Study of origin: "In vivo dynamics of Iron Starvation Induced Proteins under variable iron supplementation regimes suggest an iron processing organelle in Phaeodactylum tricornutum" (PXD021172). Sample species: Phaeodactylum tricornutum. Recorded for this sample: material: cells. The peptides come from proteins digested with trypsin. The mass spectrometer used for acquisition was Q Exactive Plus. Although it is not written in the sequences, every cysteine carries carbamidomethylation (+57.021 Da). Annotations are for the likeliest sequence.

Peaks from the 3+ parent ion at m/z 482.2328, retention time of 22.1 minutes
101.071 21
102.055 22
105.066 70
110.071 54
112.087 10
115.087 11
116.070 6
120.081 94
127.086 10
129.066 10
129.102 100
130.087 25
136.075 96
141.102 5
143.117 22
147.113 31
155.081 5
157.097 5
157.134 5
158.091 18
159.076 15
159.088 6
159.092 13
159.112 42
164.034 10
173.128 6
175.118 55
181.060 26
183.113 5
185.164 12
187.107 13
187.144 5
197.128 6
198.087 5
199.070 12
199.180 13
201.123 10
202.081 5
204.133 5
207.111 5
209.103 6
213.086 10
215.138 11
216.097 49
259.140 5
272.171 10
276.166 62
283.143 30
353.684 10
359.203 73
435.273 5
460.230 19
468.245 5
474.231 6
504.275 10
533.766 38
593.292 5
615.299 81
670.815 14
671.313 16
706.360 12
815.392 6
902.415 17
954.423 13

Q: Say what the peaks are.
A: 136.08 -> Imm-Y; 120.08 -> Imm-F; 615.30 -> y_10++; 359.20 -> y_6++; 276.17 -> y_2; 175.12 -> y_1; 216.10 -> b_2; 533.77 -> y_9++; 102.06 -> Imm-E; 101.07 -> Imm-Q; 460.23 -> y_8++; 158.09 -> y_1-NH3; 671.31 -> y_11-NH3++ M+1; 670.82 -> y_11-NH3++; 199.07 -> b_2-NH3; 504.28 -> y_4; 112.09 -> Imm-R-NH3; 815.39 -> y_7-NH3; 198.09 -> b_2-H2O; 259.14 -> y_2-NH3

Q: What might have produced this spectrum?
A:
#1 SQYFSDGRVETR - 0.99

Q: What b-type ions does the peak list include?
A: b2.

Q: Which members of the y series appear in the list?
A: y1, y2, y4, y6, y8, y9 and y10.